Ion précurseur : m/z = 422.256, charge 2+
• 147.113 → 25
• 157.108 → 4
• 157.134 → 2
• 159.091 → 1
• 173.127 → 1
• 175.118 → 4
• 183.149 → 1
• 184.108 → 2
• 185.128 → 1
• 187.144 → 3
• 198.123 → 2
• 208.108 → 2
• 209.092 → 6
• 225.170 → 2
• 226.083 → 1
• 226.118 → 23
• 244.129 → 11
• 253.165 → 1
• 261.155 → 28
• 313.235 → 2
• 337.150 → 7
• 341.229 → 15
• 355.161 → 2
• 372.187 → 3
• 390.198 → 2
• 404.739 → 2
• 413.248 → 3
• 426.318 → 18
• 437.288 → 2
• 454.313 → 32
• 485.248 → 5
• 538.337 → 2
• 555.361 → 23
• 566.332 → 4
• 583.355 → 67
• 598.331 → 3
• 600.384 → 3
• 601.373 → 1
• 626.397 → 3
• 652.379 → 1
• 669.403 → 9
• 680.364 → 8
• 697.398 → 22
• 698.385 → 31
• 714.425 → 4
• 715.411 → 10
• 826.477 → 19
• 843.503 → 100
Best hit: RIAIENK, near certain
Modifications: none
Bond coverage: 4 of 6
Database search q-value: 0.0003
Source protein: Lipoamide acyltransferase component of branched-chain alpha-keto acid dehydrogenase complex, mitochondrial (dbt-1, Q23571)
Protein's organism: Caenorhabditis elegans
Measured neutral mass: 842.497 Da
Residues whose order the peaks leave open: R1-A3
Ion assignments:
- 147.113: y1
- 157.134: int. IA-CO
- 185.128: int. IA
- 244.129: y2-NH3
- 253.165: b2-NH3
- 261.155: y2
- 313.235: a3
- 341.229: b3
- 372.187: y3-H2O
- 390.198: y3
- 413.248: precursor-H2O++
- 426.318: a4
- 437.288: b4-NH3
- 454.313: b4
- 555.361: a5
- 566.332: b5-NH3
- 583.355: b5
- 669.403: a6
- 697.398: b6
- 843.503: precursor

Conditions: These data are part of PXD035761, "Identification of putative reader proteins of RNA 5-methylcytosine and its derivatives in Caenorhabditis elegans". Organism of origin: Caenorhabditis elegans. Digestion: trypsin. Analysis was carried out on Q Exactive. These are deconvoluted peaks, so an ion of higher charge, the precursor included, can appear at its 1+ m/z.